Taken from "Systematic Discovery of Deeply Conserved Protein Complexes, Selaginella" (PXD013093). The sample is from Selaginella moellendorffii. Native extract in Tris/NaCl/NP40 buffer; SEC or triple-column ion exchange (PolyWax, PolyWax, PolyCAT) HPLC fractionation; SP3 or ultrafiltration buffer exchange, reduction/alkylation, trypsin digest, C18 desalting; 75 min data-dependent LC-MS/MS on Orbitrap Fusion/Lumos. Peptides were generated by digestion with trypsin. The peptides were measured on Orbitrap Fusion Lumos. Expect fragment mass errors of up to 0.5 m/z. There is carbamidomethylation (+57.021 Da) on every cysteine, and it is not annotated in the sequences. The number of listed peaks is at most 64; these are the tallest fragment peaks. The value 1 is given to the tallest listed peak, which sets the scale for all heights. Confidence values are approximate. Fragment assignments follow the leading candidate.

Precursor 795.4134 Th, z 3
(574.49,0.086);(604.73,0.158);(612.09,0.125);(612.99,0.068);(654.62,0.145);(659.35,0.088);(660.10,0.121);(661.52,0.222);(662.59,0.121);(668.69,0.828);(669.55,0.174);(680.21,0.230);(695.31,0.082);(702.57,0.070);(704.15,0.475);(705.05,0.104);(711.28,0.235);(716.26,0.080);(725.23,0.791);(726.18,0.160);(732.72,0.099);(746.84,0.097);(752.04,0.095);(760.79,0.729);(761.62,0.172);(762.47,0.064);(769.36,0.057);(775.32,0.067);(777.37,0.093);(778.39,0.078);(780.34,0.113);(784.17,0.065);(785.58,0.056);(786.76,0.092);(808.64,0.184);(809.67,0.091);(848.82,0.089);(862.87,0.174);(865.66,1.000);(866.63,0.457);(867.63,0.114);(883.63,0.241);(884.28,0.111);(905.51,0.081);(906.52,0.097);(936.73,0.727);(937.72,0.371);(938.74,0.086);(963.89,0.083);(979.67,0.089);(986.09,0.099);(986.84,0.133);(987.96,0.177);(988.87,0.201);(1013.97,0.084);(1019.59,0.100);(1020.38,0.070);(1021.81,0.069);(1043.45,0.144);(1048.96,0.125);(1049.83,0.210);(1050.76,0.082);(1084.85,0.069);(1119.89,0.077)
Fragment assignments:
574.49: y6
661.52: y7 +S
808.64: y8 +F
865.66: y9 +G
936.73: y10 +A
1049.83: y11 +L
979.67: b9
604.73: b11^2 +LD
668.69: b12^2 +Q
725.23: b13^2 +L
760.79: b14^2 +A
862.87: b16^2 +GF
963.89: b18^2 +SD
1048.96: b20^2 +VA
1119.89: b22^2 +AA
662.59: y7+i
809.67: y8+i
866.63: y9+i
937.72: y10+i
1050.76: y11+i
Plausible peptides:
#1 IPVQAHFGELDQLAGFSDVAAAK, 99%
PTMs: none; Calculated monoisotopic mass: 2383.2172 Da; Precursor mass error: +0.5 ppm; Cleavages seen: 11 of 22; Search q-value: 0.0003; Stretches of unproven order: I1-E9, L10-D11, V19-A20